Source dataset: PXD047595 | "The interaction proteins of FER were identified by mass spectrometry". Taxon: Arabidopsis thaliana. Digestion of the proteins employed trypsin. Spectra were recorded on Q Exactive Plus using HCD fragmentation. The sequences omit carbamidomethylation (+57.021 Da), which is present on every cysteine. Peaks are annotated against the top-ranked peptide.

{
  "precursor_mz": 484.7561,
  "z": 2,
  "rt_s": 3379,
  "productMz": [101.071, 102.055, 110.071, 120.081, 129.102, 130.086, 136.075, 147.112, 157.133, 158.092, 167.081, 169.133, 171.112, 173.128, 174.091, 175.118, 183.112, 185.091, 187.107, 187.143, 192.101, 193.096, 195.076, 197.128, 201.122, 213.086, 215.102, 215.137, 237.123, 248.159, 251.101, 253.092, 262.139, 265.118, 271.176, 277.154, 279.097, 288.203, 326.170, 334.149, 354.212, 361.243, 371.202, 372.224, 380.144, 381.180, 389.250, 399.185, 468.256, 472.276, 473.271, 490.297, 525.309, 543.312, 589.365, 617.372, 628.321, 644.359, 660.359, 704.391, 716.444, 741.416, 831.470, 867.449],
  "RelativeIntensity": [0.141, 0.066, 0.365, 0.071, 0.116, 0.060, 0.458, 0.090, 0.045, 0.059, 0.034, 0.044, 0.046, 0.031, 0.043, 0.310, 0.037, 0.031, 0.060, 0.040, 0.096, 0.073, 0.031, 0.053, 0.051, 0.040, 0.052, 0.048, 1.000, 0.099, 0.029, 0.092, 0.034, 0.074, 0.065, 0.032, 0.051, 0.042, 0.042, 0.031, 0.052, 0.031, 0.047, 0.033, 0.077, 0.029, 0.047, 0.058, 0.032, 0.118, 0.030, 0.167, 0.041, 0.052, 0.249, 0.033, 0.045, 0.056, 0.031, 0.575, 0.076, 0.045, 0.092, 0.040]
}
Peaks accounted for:
a2: 237.123
y6: 704.391
immonium Y: 136.075
y1: 175.118
y5: 589.365
y4: 490.297
b3: 380.144
b2: 265.118
y2-NH3: 271.176
int(DV-CO): 187.107
y1-NH3: 158.092
int(TI-H2O): 197.128
int(DV): 215.102
int(VT): 201.122
int(YD): 279.097
int(TI): 215.137
y3: 389.250
y2: 288.203
int(TI-CO): 187.143
y7: 867.449
int(VT-H2O): 183.112
y3-NH3: 372.224
int(VT-CO): 173.128
y4-NH3: 473.271
int(YD-CO): 251.101
Interpretation: TYDVTTIR
Confidence: 99%
Not ruled out: nothing close
Molecular formula: C42H69N11O15 | Precursor error: +0.2 ppm | Stretches of unproven order: none